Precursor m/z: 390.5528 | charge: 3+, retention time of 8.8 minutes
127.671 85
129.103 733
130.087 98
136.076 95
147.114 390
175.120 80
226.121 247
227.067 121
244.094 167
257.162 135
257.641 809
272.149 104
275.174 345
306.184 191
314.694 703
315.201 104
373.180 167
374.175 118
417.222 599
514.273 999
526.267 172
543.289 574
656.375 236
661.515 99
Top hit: KREEIPGGQR (prob. 90%)
Modified residues: none
Calculated mass: 1168.6313 Da
Error: +4.5 ppm
Intensity explained: 48%
Bonds covered: 4 of 9
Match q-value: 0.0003
Protein: 3-isopropylmalate dehydrogenase (leuB, A0A1M6E4N2)
Position in protein: 147-156
Observed mass: 1168.637 Da
Peak assignments: 175.120 = y_1; 417.222 = y_4; 514.273 = y_5; 257.641 = y_5^2+; 543.289 = b_4; 272.149 = b_4^2+; 656.375 = b_5; 526.267 = b_4-17

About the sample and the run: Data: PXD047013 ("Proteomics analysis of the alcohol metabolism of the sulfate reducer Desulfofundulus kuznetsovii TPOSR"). The sample comes from Desulfofundulus sp. TPOSR. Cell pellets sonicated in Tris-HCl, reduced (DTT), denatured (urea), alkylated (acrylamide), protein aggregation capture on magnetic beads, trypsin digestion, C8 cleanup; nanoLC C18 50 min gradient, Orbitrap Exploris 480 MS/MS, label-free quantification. Proteolysis: trypsin. Fragment spectra were generated by HCD and measured on Orbitrap Exploris 480.